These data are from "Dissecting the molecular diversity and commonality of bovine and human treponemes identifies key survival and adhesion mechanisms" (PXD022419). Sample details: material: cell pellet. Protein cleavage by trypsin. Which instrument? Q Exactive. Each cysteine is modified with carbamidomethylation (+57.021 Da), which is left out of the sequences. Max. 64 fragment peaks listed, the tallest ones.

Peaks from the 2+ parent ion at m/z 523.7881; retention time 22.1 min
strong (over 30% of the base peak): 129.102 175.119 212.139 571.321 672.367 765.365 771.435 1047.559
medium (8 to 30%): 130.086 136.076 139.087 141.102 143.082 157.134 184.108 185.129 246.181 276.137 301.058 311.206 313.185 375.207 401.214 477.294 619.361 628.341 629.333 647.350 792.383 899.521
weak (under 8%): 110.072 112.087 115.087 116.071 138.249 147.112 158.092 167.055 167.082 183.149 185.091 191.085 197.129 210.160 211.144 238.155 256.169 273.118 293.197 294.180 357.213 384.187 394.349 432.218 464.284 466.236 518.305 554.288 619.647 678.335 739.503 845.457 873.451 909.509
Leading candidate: M[Oxidation]KVTPLADR
Confidence: 0.99
Modifications: oxidation on M1
Error: +2.5 ppm
Bond coverage: 5 of 8
From protein: Co-chaperonin GroES (groS, A0A0B7H2J8)
Protein positions: 1-9
Residues whose order the peaks leave open: P5-D8
Peak labels:
112.087 → imm. R-NH3
158.092 → y_1-NH3
175.119 → y_1
212.139 → b_2-CH4SO
273.118 → y_2-NH3
276.137 → b_2
311.206 → b_3-CH4SO
375.207 → b_3
554.288 → y_5-NH3
571.321 → y_5
672.367 → y_6
771.435 → y_7
899.521 → y_8